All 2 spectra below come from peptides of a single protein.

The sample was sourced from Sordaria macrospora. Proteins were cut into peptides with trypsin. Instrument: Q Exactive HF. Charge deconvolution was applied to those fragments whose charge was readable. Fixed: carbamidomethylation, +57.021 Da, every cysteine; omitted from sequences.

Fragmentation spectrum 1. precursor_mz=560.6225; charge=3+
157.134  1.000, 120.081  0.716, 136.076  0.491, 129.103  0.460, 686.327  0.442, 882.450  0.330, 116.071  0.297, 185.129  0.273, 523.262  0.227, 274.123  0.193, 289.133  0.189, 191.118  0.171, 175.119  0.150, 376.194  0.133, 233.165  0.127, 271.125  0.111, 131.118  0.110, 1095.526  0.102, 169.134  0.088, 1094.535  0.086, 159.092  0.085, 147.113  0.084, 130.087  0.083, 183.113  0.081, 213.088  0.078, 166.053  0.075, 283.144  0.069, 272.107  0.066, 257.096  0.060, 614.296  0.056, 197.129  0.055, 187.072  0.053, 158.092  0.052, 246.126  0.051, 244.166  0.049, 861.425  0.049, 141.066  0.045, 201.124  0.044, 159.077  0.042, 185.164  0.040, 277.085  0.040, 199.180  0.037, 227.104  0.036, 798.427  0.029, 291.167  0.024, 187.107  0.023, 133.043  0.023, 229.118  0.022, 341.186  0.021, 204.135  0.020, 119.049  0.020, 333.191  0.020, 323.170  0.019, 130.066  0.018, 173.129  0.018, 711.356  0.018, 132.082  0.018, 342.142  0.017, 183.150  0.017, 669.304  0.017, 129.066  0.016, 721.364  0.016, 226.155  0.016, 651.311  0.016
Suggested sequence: AIICKPDPVYFSNR
Confidence: 99%
Close rivals: none in contention
Ion assignments:
157.134  1.000 (a(2)), 120.081  0.716 (imm F), 136.076  0.491 (imm Y), 129.103  0.460 (unknown), 686.327  0.442 (y(5)), 882.450  0.330 (y(7)), 116.071  0.297 (unknown), 185.129  0.273 (b(2)), 523.262  0.227 (y(4)), 274.123  0.193 (int. IC), 289.133  0.189 (int. CK), 191.118  0.171 (unknown), 175.119  0.150 (y(1)), 376.194  0.133 (y(3)), 233.165  0.127 (unknown), 271.125  0.111 (unknown), 131.118  0.110 (unknown), 1095.526  0.102 (unknown), 169.134  0.088 (int. PV-CO), 1094.535  0.086 (y(9)), 159.092  0.085 (unknown), 147.113  0.084 (unknown), 130.087  0.083 (unknown), 183.113  0.081 (unknown), 213.088  0.078 (int. PD), 166.053  0.075 (unknown), 283.144  0.069 (unknown), 272.107  0.066 (unknown), 257.096  0.060 (unknown), 614.296  0.056 (unknown), 197.129  0.055 (int. PV), 187.072  0.053 (unknown), 158.092  0.052 (y(1)-NH3), 246.126  0.051 (int. IC-CO), 244.166  0.049 (unknown), 861.425  0.049 (unknown), 141.066  0.045 (unknown), 201.124  0.044 (unknown), 159.077  0.042 (unknown), 185.164  0.040 (unknown), 277.085  0.040 (unknown), 199.180  0.037 (unknown), 227.104  0.036 (unknown), 798.427  0.029 (b(7)), 291.167  0.024 (unknown), 187.107  0.023 (unknown), 133.043  0.023 (imm C(cam)), 229.118  0.022 (unknown), 341.186  0.021 (unknown), 204.135  0.020 (unknown), 119.049  0.020 (unknown), 333.191  0.020 (b(6)-H2O++), 323.170  0.019 (unknown), 130.066  0.018 (unknown), 173.129  0.018 (unknown), 711.356  0.018 (unknown), 132.082  0.018 (unknown), 342.142  0.017 (unknown), 183.150  0.017 (unknown), 669.304  0.017 (y(5)-NH3), 129.066  0.016 (unknown), 721.364  0.016 (unknown), 226.155  0.016 (int. KP), 651.311  0.016 (unknown)

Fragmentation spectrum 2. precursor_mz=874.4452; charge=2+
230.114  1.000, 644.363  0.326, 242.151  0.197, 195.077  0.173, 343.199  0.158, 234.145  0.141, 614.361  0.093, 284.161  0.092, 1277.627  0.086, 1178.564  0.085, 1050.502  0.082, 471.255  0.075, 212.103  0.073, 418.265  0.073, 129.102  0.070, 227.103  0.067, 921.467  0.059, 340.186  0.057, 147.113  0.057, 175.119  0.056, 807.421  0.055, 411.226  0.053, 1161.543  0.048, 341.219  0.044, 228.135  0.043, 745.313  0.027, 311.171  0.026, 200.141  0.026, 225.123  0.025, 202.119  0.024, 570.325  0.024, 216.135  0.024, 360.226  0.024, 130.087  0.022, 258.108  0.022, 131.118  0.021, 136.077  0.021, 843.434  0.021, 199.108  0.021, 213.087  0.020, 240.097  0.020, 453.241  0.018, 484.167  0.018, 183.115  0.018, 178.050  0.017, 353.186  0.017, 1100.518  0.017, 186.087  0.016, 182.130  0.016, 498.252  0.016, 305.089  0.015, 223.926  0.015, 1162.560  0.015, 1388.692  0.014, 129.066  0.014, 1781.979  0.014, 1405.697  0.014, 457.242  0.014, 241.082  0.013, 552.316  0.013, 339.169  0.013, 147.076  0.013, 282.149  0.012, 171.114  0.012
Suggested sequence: TQIQVQENYPELASK
Confidence: 99%
Close rivals: none in contention
Ion assignments:
230.114  1.000 (b(2)), 644.363  0.326 (y(6)), 242.151  0.197 (int. QI), 195.077  0.173 (unknown), 343.199  0.158 (b(3)), 234.145  0.141 (y(2)), 614.361  0.093 (unknown), 284.161  0.092 (unknown), 1277.627  0.086 (y(11)), 1178.564  0.085 (y(10)), 1050.502  0.082 (y(9)), 471.255  0.075 (b(4)), 212.103  0.073 (b(2)-H2O), 418.265  0.073 (y(4)), 129.102  0.070 (y(1)-H2O), 227.103  0.067 (int. PE), 921.467  0.059 (y(8)), 340.186  0.057 (int. PEL), 147.113  0.057 (y(1)), 175.119  0.056 (unknown), 807.421  0.055 (y(7)), 411.226  0.053 (int. PELA), 1161.543  0.048 (y(10)-NH3), 341.219  0.044 (int. IQV), 228.135  0.043 (int. QV), 745.313  0.027 (unknown), 311.171  0.026 (unknown), 200.141  0.026 (int. QV-CO), 225.123  0.025 (unknown), 202.119  0.024 (a(2)), 570.325  0.024 (b(5)), 216.135  0.024 (y(2)-H2O), 360.226  0.024 (unknown), 130.087  0.022 (y(1)-NH3), 258.108  0.022 (int. QE), 131.118  0.021 (unknown), 136.077  0.021 (imm Y), 843.434  0.021 (unknown), 199.108  0.021 (int. PE-CO), 213.087  0.020 (b(2)-NH3), 240.097  0.020 (int. QE-H2O), 453.241  0.018 (b(4)-H2O), 484.167  0.018 (unknown), 183.115  0.018 (unknown), 178.050  0.017 (unknown), 353.186  0.017 (unknown), 1100.518  0.017 (unknown), 186.087  0.016 (unknown), 182.130  0.016 (unknown), 498.252  0.016 (int. PELAS), 305.089  0.015 (unknown), 223.926  0.015 (unknown), 1162.560  0.015 (unknown), 1388.692  0.014 (y(12)-NH3), 129.066  0.014 (unknown), 1781.979  0.014 (unknown), 1405.697  0.014 (y(12)), 457.242  0.014 (unknown), 241.082  0.013 (unknown), 552.316  0.013 (b(5)-H2O), 339.169  0.013 (unknown), 147.076  0.013 (unknown), 282.149  0.012 (unknown), 171.114  0.012 (unknown)

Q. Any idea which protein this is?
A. TOM70 protein (SMACR_07824, A0A8S8ZQ78).

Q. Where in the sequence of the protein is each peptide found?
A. AIICKPDPVYFSNR (162-175), TQIQVQENYPELASK (599-613).

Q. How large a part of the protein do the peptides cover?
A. 29 of its 624 residues (5%).